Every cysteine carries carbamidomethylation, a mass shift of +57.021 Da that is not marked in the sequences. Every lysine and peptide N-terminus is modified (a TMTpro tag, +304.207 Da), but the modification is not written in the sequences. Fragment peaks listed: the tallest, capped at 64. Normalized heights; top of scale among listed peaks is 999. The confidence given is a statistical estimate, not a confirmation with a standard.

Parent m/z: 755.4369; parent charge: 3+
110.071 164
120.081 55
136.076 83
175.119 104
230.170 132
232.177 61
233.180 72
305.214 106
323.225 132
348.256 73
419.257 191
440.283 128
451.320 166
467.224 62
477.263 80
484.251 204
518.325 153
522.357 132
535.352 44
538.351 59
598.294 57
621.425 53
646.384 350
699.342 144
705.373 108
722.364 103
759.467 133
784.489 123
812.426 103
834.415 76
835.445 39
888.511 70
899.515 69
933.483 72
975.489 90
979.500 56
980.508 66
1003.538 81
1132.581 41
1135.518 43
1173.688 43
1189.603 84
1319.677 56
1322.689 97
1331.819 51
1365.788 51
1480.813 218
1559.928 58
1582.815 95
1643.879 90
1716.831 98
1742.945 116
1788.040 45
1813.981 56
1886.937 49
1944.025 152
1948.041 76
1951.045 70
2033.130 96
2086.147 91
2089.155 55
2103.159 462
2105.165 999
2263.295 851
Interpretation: GDLDEVKDYVAK, 99%
Formula: C83[13C]21H169N17[15N]6O31; Calculated mass: 2263.2881 Da; Intensity explained: 22%; Cleavages seen: 9 of 11; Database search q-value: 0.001; Protein: Myotrophin (Mtpn, P62775); Protein positions: 13-24; Organism: Rattus norvegicus; Termini: one end was not made by the enzyme; Residues whose order the peaks leave open: G1-D2, L3-D4
Matched peaks: y1 (451.320), y2 (522.357), y3 (621.425), y4 (784.489), y5 (899.515), y6 (1331.819), y8 (1559.928), y10 (1788.040), b2 (477.263), b4 (705.373), b5 (834.415), b6 (933.483), b7 (1365.788), b8 (1480.813), b9 (1643.879), b10 (1742.945), b11 (1813.981), Imm-Y (136.076), whole tag (305.214)

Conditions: Taxonomy: Rattus norvegicus. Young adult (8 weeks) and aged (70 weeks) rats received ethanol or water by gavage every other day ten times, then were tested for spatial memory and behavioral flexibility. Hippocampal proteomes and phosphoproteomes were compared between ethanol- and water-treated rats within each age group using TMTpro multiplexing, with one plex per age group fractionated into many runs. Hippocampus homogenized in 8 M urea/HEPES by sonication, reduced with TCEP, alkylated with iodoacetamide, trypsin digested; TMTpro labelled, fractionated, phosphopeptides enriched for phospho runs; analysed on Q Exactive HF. Recorded for this sample: material: hippocampus; time: aged (70 weeks old at start); tmt mix: ethanol gavage and water gavage rats; fraction: 23. Digested with trypsin. Spectra were acquired on Q Exactive HF.